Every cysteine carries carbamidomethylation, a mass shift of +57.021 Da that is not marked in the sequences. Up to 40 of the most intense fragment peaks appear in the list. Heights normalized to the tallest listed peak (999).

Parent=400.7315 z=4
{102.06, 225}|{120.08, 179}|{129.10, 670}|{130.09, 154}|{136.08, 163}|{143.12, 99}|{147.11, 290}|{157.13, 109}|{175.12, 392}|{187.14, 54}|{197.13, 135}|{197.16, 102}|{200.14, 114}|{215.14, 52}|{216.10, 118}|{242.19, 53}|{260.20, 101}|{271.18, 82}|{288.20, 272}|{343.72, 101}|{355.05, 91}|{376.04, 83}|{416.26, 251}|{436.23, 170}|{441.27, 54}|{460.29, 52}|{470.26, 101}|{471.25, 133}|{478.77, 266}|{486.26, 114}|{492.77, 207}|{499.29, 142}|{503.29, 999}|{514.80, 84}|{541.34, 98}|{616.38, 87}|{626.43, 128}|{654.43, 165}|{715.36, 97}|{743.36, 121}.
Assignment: KLAGEKDELLSQIR
P(correct): 99%
Modifications: none
Matched intensity: 45%
Bonds covered: 8 of 13
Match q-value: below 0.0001
Source protein: Leucine-rich repeat flightless-interacting protein 2 (Lrrfip2, Q91WK0)
Protein's organism: Mus musculus
Observed mass: 1598.897 Da
Marked peaks: 175.12: y1, 288.20: y2, 416.26: y3, 503.29: y4, 616.38: y5, 242.19: b2, 499.29: b5, 436.23: b8(2+), 492.77: b9(2+), 271.18: y2-NH3, 486.26: y4-NH3, 216.10: SQ internal, 102.06: Imm-E

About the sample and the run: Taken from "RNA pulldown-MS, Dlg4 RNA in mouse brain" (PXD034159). Species sampled: Mus musculus. Sample conditions: material: brain lysate; extract: RNA pulldown eluate (biotin elution). The proteins were cleaved with trypsin. Run on Q Exactive HF.